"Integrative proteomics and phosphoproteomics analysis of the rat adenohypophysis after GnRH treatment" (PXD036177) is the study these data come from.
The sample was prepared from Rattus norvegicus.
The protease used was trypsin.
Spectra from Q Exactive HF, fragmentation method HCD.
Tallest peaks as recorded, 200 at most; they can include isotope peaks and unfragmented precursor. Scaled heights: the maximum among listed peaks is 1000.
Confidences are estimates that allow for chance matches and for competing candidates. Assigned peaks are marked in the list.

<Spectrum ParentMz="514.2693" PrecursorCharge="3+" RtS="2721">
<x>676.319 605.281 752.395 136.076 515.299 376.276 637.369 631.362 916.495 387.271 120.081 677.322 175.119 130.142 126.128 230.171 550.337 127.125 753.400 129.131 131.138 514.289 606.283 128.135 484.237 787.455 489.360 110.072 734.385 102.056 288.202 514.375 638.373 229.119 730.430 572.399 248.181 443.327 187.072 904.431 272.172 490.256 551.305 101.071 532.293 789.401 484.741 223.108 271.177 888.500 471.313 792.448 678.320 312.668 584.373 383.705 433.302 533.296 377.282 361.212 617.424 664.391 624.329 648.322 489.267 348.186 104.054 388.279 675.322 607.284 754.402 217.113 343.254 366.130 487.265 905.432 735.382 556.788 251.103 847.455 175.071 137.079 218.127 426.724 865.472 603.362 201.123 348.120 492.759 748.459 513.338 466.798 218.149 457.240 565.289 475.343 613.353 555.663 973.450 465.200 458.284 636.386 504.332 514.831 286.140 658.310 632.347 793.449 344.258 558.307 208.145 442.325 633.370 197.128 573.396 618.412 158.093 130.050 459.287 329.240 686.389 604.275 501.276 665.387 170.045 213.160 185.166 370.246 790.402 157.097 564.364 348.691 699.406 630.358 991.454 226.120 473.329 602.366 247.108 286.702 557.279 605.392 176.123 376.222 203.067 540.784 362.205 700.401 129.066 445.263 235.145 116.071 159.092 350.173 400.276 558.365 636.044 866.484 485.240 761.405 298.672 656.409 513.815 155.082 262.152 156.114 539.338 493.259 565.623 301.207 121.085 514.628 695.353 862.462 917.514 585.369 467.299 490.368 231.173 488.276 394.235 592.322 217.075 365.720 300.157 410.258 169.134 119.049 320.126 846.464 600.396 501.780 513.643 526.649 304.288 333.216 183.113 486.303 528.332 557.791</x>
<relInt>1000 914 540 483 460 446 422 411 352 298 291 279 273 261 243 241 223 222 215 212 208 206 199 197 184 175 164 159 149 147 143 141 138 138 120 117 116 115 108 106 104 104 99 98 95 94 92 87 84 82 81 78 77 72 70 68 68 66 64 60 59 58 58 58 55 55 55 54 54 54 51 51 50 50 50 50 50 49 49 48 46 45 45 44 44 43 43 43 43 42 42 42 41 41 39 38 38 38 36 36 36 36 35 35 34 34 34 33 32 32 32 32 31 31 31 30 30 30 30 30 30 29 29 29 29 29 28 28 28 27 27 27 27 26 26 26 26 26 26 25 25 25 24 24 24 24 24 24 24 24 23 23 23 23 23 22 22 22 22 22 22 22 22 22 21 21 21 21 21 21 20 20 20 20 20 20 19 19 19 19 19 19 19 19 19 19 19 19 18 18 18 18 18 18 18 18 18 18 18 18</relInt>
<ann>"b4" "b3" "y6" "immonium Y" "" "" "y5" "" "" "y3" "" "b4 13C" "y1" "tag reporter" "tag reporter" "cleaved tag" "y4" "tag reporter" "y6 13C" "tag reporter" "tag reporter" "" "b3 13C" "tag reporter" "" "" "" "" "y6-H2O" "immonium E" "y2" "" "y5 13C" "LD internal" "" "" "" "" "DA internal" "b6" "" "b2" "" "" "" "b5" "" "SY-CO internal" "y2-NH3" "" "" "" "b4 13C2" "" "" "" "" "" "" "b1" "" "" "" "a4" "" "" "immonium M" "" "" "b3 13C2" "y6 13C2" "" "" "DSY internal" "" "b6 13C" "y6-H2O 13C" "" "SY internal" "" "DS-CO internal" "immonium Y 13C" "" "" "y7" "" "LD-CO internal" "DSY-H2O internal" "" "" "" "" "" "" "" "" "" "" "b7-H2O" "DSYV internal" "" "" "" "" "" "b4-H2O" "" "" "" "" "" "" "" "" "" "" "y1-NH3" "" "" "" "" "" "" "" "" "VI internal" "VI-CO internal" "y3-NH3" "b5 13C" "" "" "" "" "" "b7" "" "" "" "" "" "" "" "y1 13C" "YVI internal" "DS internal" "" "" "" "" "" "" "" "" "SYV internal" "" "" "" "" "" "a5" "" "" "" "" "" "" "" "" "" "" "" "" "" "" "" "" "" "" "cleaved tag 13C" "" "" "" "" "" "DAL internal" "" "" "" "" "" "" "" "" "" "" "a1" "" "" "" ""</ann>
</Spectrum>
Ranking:
  [TMT6plex]-MEDALDSYVIR [0.99]
Precursor mass error: +3.6 ppm
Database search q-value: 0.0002
Protein's organism: Rattus norvegicus
Precursor neutral mass: 1539.786 Da
Residues whose order the peaks leave open: none